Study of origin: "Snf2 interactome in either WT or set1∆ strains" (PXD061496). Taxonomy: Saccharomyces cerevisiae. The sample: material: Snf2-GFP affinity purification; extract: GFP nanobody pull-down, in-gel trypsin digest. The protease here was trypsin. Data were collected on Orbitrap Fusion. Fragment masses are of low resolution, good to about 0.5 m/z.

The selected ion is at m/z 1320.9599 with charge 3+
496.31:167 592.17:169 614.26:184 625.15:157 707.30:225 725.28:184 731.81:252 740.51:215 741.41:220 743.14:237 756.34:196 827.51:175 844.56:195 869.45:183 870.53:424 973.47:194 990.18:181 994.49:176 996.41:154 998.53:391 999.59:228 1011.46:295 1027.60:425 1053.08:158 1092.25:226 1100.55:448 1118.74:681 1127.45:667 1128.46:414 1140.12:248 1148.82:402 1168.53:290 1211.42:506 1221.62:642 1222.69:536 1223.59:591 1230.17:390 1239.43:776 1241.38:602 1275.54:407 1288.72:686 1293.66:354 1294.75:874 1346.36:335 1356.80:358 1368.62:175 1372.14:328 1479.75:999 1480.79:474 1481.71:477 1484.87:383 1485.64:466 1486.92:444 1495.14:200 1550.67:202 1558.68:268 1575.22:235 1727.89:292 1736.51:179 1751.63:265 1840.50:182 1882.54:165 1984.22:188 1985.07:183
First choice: FQALQQQQQQQQNQQQQNQQPQQQQ(+0.98)QQQQNPK, speculative / FQALQQQQQQQQNQQQQNQQPQQQ(+0.98)QQQQQNPK, speculative / FQALQQQQQQQQN(+0.98)QQQQNQQPQQQQQQQQNPK, speculative / FQALQQQQQQQQNQQQQN(+0.98)QQPQQQQQQQQNPK, speculative
Fragment annotation under the best match: 614.26 y5, 870.53 y7, 1127.45 y9, 990.18 y16++, 1239.43 y20++, 1495.14 y24++, 1751.63 y28++, 844.56 b7, 1100.55 b9, 1356.80 b11, 1484.87 b12, 743.14 b12++, 1241.38 b20++, 1481.71 b24++, 827.51 b7-NH3, 1128.46 y9 iso1